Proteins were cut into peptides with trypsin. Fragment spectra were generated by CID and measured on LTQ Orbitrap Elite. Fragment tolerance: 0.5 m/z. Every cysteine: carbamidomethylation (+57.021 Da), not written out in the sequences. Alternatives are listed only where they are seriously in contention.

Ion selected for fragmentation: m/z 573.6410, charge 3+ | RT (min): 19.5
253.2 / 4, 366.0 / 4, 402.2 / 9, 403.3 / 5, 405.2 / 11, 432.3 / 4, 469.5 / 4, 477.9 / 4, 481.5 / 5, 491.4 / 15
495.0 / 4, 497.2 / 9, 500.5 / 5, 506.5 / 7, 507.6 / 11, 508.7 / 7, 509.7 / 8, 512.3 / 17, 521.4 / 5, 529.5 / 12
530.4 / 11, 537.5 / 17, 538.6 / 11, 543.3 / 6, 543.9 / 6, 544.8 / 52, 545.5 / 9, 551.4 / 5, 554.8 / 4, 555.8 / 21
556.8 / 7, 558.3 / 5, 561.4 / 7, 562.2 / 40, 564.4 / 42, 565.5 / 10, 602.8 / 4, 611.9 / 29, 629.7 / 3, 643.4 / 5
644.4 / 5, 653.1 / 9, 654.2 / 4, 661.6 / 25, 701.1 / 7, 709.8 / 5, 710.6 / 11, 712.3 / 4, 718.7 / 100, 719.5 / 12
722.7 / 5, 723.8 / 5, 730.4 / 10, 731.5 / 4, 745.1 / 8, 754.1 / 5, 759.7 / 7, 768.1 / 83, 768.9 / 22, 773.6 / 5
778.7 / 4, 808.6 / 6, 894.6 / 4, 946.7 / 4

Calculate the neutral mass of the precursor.
1717.901 Da, i.e. (m/z − 1.00728) × 3.

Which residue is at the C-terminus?
That is lysine (K).

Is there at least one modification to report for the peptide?
No.

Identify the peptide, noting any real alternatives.
SPVNVNQSYSIKPGTK
Confidence in the match: high, 99%

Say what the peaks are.
y(4) 402.2; b(5) 497.2; y(5)-H2O or y(14)^3+ 512.3; y(15)^3+ 544.8; y(10)^2+ 554.8; y(11)^2+ 611.9; y(6) 643.4; y(12)^2+ 661.6; y(13)^2+ 718.7; y(7) 730.4; y(7) isotope 731.5; y(14)^2+ 768.1

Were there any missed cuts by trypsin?
It has none.

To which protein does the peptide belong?
Bifunctional autolysin (QU38_05510, A0AA40JNY6), residues 522 to 537 (other genes whose proteins hold it: 15).

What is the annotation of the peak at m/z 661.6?
m/z 661.6 is y(12)^2+: the last 12 residues (VNQSYSIKPGTK), charge 2+.

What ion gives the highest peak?
That peak, m/z 718.7, is y(13)^2+: the last 13 residues (NVNQSYSIKPGTK), charge 2+.